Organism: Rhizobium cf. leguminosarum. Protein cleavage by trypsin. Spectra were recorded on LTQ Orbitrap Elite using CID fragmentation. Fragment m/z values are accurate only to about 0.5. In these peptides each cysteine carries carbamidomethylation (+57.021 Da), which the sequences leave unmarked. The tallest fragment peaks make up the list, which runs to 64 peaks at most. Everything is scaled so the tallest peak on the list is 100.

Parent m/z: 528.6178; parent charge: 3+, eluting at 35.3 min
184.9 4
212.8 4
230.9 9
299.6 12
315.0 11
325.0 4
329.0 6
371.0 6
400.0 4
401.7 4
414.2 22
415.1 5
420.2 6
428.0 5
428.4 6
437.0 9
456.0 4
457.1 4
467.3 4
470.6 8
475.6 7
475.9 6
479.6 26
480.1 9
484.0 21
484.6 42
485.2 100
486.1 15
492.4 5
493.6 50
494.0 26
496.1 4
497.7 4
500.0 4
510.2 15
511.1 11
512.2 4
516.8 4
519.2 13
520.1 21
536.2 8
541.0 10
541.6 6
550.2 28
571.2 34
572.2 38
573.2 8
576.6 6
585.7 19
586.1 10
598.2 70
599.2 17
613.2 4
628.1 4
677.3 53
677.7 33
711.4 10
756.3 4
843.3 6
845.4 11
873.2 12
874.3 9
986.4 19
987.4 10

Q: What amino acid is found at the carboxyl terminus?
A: Lysine, symbol K.

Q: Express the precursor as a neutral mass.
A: It is 1582.832 Da, since (m/z − 1.00728) × 3 gives that value.

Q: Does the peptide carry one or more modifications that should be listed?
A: None.

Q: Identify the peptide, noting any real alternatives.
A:
#1 TEQDRGDALIAVPAK (0.99)

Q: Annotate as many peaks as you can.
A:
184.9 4 none
212.8 4 none
230.9 9 b2+
299.6 12 y6++
315.0 11 y3+
325.0 4 none
329.0 6 none
371.0 6 none
400.0 4 none
401.7 4 b7++
414.2 22 y4+
415.1 5 y4+ iso1
420.2 6 none
428.0 5 b8-H2O++
428.4 6 none
437.0 9 b8++
456.0 4 b4-H2O+
457.1 4 none
467.3 4 y5-H2O+
470.6 8 none
475.6 7 none
475.9 6 none
479.6 26 none
480.1 9 none
484.0 21 none
484.6 42 b9-H2O++
485.2 100 y5+
486.1 15 y5+ iso1
492.4 5 none
493.6 50 b9++
494.0 26 none
496.1 4 none
497.7 4 none
500.0 4 none
510.2 15 none
511.1 11 none
512.2 4 none
516.8 4 none
519.2 13 none
520.1 21 none
536.2 8 none
541.0 10 none
541.6 6 none
550.2 28 b10++
571.2 34 none
572.2 38 none
573.2 8 none
576.6 6 none
585.7 19 b11++
586.1 10 none
598.2 70 y6+
599.2 17 y6+ iso1
613.2 4 none
628.1 4 none
677.3 53 y13++
677.7 33 none
711.4 10 y7+
756.3 4 none
843.3 6 none
845.4 11 none
873.2 12 b8+
874.3 9 none
986.4 19 b9+
987.4 10 b9+ iso1

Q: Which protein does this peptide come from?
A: Uncharacterized protein (BMW22_01155, A0A1L3Z485, Rhizobium leguminosarum), residues 765 to 779 (other genes whose proteins hold it: 19).

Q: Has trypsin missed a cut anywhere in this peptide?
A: 1 found, after R5.

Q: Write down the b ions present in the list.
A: b2, b7, b8, b9, b10 and b11.